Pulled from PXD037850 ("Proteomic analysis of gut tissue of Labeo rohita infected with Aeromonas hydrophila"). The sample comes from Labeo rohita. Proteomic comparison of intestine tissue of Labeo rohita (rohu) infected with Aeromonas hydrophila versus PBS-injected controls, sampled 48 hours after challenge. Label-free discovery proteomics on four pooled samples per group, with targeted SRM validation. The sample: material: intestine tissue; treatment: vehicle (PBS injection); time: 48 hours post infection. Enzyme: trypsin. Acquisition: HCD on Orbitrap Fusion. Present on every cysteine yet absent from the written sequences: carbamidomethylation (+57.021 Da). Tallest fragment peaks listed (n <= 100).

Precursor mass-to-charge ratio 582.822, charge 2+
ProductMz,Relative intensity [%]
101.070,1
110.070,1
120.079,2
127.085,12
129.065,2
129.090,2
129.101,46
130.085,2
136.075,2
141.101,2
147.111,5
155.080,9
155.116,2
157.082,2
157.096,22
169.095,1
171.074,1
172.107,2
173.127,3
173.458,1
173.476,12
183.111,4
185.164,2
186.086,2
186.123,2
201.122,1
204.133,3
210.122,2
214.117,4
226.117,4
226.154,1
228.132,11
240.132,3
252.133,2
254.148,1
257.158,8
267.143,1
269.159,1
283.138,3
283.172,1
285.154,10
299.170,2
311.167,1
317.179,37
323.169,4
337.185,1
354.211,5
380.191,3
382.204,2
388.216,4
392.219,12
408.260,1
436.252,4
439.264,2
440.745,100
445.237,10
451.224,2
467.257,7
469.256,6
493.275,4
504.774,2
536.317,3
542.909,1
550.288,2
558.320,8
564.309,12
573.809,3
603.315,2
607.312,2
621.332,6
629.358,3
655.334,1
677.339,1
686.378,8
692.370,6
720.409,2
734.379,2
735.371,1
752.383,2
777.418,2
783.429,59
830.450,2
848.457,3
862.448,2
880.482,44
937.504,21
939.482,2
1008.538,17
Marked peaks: 147.111 (y1) | 204.133 (y2) | 317.179 (y3) | 388.216 (y4) | 445.237 (y5) | 558.320 (y6) | 629.358 (y7) | 686.378 (y8) | 783.429 (y9) | 392.219 (y9^2+) | 880.482 (y10) | 440.745 (y10^2+) | 937.504 (y11) | 469.256 (y11^2+) | 1008.538 (y12) | 504.774 (y12^2+) | 157.096 (b2) | 228.132 (b3) | 285.154 (b4) | 382.204 (b5) | 607.312 (b8) | 777.418 (b10) | 848.457 (b11) | 130.085 (y1-NH3) | 186.123 (y2-H2O) | 299.170 (y3-H2O) | 210.122 (b3-H2O) | 267.143 (b4-H2O) | 830.450 (b11-H2O) | 129.101 (a2) | 257.158 (a4) | 354.211 (a5) | 573.809 (parent-H2O^2+) | 101.070 (int. AG-CO) | 127.085 (int. GP-CO) | 129.065 (int. AG) | 155.080 (int. GP) | 171.074 (int. P[+15.9949]G) | 226.117 (int. AGP) | 252.133 (int. GPP) | 323.169 (int. AGPP) | 436.252 (int. PPGAL) | 467.257 (int. PGALGA) | 493.275 (int. PPGALG)
First choice: GVAGPPGALGAP[+15.9949]GK - highly likely
Modifications: oxidation on P12 | Theoretical neutral mass: 1163.6299 Da | Explained intensity: 82% | Residues the ladder does not order: G1-V2